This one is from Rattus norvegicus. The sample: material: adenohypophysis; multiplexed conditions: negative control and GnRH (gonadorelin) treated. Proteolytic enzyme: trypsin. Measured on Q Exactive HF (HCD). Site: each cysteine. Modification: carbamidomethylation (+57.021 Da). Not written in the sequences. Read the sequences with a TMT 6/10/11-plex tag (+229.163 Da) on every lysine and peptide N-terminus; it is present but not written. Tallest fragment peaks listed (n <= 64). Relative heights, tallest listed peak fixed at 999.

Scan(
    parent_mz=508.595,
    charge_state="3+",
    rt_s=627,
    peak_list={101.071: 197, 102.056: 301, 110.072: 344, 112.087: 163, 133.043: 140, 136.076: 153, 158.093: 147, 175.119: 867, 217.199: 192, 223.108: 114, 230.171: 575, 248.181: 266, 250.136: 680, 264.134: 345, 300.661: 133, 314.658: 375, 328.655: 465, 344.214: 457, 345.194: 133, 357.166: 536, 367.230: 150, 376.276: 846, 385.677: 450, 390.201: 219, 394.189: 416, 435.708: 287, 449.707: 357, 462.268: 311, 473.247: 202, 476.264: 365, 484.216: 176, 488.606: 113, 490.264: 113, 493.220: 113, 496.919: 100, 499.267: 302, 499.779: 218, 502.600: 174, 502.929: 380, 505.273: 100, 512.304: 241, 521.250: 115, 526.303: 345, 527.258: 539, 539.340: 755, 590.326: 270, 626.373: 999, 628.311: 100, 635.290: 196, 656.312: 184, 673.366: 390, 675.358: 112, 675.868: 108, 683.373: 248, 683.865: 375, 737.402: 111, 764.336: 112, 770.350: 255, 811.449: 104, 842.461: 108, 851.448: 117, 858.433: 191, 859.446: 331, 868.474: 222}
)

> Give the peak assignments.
{"101.071": "immonium Q", "102.056": "immonium E", "110.072": "immonium H", "133.043": "immonium C(cam)", "136.076": "immonium Y", "230.171": "whole tag", "264.134": "b2^2+", "328.655": "b3^2+", "357.166": "b4^2+", "376.276": "y1", "385.677": "b5^2+", "390.201": "b1", "449.707": "b6^2+", "484.216": "b7-18^2+", "493.220": "b7^2+", "499.267": "y7^2+", "527.258": "b2", "539.340": "y2", "626.373": "y3", "628.311": "a3", "737.402": "y4-17", "770.350": "b5", "811.449": "y5", "851.448": "y6-17", "868.474": "y6"}

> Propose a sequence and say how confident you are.
CHEGGQSYK (0.99)

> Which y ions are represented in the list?
y1, y2, y3, y5, y6 and y7.

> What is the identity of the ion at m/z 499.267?
mz=499.267; ion=y7^2+; description=the last 7 residues (EGGQSYK), charge 2+

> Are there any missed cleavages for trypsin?
The peptide contains none.